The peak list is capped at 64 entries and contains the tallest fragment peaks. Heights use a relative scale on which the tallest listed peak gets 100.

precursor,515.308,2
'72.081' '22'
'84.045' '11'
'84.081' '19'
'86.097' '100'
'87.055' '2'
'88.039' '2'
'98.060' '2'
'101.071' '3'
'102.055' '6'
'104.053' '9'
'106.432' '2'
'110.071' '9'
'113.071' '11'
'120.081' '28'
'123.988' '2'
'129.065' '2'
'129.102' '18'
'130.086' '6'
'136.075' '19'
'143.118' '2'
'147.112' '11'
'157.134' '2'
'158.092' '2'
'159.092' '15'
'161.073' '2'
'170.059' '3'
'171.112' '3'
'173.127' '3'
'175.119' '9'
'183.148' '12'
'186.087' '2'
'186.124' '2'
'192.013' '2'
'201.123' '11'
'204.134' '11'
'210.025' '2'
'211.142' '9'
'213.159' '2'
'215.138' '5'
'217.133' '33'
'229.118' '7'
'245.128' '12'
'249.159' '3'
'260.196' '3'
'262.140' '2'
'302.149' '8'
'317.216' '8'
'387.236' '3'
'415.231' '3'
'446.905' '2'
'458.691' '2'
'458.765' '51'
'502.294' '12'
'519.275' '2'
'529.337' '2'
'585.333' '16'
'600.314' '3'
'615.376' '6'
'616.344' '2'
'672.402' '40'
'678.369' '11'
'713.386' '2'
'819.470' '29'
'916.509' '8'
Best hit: IPFGIGQIGK - near certain
Chemical formula: C49H80N12O12
Explained intensity: 72%
Backbone bonds with an ion: 9 of 9
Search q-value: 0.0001
Measured neutral mass: 1028.601 Da
Fragment ions: 84.045 = imm(Q-NH3) | 84.081 = imm(K-NH3) | 86.097 = imm(L/I) | 101.071 = imm(Q) | 120.081 = imm(F) | 129.102 = y1-H2O | 130.086 = y1-NH3 | 143.118 = int. GI-CO | 147.112 = y1 | 158.092 = int. GQ-CO | 171.112 = int. GI | 183.148 = a2 | 186.087 = int. GQ | 186.124 = y2-H2O | 204.134 = y2 | 211.142 = b2 | 217.133 = int. PF-CO | 245.128 = int. PF | 302.149 = int. PFG | 317.216 = y3 | 387.236 = a4 | 415.231 = b4 | 458.765 = y9^2 | 502.294 = y5 | 585.333 = b6 | 615.376 = y6 | 672.402 = y7 | 713.386 = b7 | 819.470 = y8 | 916.509 = y9

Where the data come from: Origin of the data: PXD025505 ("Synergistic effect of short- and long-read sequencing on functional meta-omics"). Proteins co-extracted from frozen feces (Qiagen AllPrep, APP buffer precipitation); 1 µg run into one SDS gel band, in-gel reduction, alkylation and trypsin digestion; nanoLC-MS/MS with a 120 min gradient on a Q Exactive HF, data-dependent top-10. Sample details: organism: human gut metagenome; material: feces; clinical group: healthy; extract: protein fraction from sequential DNA/RNA/protein extraction, in-gel tryptic digest. Enzymatic digestion was performed using trypsin. Source instrument: Q Exactive HF.